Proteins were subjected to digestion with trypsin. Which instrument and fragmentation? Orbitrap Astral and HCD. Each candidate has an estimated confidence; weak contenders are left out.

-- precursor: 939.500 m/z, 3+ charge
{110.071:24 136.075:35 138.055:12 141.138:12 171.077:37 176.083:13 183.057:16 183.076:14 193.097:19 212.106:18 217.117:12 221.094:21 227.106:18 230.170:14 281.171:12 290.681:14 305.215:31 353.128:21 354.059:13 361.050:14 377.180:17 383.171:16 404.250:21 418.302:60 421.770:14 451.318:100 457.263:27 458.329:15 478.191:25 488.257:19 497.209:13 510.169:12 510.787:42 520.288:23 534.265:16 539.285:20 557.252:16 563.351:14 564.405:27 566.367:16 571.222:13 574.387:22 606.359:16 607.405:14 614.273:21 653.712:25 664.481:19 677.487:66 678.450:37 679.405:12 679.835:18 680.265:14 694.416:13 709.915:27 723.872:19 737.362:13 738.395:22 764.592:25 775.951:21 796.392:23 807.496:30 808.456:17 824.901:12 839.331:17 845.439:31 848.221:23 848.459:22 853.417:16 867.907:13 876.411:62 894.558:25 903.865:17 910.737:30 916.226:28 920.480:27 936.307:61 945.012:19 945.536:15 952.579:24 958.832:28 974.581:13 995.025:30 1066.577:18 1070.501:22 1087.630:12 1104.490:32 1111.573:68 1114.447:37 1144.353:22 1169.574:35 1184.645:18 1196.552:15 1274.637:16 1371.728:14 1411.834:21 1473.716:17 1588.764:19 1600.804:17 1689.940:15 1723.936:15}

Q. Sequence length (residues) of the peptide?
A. 19 residues.

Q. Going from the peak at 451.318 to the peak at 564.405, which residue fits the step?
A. Spacing 113.087 -> leucine or isoleucine (L/I), residue mass 113.084.

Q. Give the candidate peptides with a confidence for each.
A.
- [+304.2071]-LIFESC[+57.0215]GYEANYLGSMLIK[+304.2071] (secure)

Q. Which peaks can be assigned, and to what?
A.
immonium Y: 136.075
intact tag: 305.215
b1: 418.302
y1: 451.318
int(YEAN): 478.191
y2: 564.405
y8-NH3++: 606.359
y3: 677.487
b3: 678.450
b4: 807.496
y6: 952.579
b7: 1111.573
b8: 1274.637
b11: 1588.764